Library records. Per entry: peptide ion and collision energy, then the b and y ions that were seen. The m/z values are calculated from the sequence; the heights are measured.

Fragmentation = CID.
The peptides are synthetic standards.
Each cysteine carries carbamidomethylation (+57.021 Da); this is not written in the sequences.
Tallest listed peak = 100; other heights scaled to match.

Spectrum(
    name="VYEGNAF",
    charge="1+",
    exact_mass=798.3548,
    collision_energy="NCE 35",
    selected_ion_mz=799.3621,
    m_z=np.array([700.29,634.28,563.25,537.23,449.20,408.19,392.18,351.17,263.14]),
    rel_int=np.array([3,100,24,34,2,11,5,2,1]),
    assignment=["y6","b6","b5","y5","b4","y4","b3","y3","b2"]
)

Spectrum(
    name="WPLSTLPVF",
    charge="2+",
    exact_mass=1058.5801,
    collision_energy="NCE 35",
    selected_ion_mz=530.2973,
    m_z=np.array([894.51,795.44,776.46,663.37,585.30,484.26,362.21,284.14,265.15,166.09]),
    rel_int=np.array([91,42,100,12,3,6,9,64,21,45]),
    assignment=["b8","b7","y7","y6","b5","b4","y3","b2","y2","y1"]
)

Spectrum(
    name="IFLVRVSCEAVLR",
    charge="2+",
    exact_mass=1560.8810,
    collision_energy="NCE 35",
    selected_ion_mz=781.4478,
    m_z=np.array([1387.78,1301.74,1274.69,1188.65,1175.62,1104.59,1089.58,975.54,933.48,834.41,815.51,747.38,728.48,724.91,694.39,651.37,637.85,629.41,594.83,588.32,587.35,552.80,545.30,488.28,473.31,458.31,417.71,408.26,387.27,374.24,364.74,288.20,261.16]),
    rel_int=np.array([68,3,68,3,39,88,5,7,100,96,11,28,14,26,9,20,5,32,11,18,14,8,7,4,8,93,4,4,9,28,1,11,26]),
    assignment=["b12","y11","b11","y10","b10","b9","y9","b8","y8","y7","b7","y6","b6","y12^2","b12^2","y11^2","b11^2","b5","y10^2","b10^2","y5","b9^2","y9^2","b8^2","b4","y4","y7^2","b7^2","y3","b3","b6^2","y2","b2"]
)

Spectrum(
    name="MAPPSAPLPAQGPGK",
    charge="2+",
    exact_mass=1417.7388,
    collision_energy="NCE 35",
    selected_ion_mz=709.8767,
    m_z=np.array([1119.62,864.49,765.40,654.36,608.84,555.26]),
    rel_int=np.array([2,7,1,2,100,5]),
    assignment=["y12","y9","b8","y7","y13^2","b6"]
)

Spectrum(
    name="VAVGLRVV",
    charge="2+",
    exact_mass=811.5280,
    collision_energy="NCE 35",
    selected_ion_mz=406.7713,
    m_z=np.array([713.47,695.46,642.43,596.39,543.36,486.34,440.29,373.26,357.24,348.23,327.20,321.72,298.70,270.18,243.67,217.15,171.11]),
    rel_int=np.array([11,14,100,6,70,13,7,12,3,9,12,49,6,23,1,3,55]),
    assignment=["y7","b7","y6","b6","y5","y4","b5","y3","y7^2","b7^2","b4","y6^2","b6^2","b3","y4^2","y2","b2"]
)

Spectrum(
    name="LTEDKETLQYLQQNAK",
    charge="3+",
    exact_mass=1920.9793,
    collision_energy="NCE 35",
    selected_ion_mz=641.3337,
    m_z=np.array([1335.69,1334.68,1221.60,1058.54,992.52,930.48,904.95,888.44,864.46,854.43,852.93,817.39,795.90,789.91,731.87,716.35,701.39,667.85,611.30,603.83,588.31,587.30,553.30,529.77,496.76,465.74,460.25,459.21,432.73,409.20,351.20,344.18,332.19,294.66,218.15,215.14]),
    rel_int=np.array([2,3,7,19,10,19,17,23,49,100,8,8,13,11,24,5,46,38,62,10,79,5,7,46,21,7,23,3,23,1,8,1,7,2,2,7]),
    assignment=["y11","b11","b10","b9","y8","b8","y15^2","b15^2","y7","y14^2","b14^2","b7","b13^2","y13^2","b12^2","b6","y6","b11^2","b10^2","y10^2","y5","b5","y9^2","b9^2","y8^2","b8^2","y4","b4","y7^2","b7^2","y6^2","b3","y3","y5^2","y2","b2"]
)

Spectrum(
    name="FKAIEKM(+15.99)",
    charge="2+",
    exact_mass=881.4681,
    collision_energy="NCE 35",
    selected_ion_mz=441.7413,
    m_z=np.array([735.41,717.43,607.31,589.33,536.27,460.29,423.19,368.21,359.22,347.21,295.17,294.15,276.17,166.05]),
    rel_int=np.array([3,10,100,8,18,5,19,18,3,8,1,8,32,9]),
    assignment=["y6","b6","y5","b5","y4","b4","y3","y6^2","b6^2","b3","b5^2","y2","b2","y1"]
)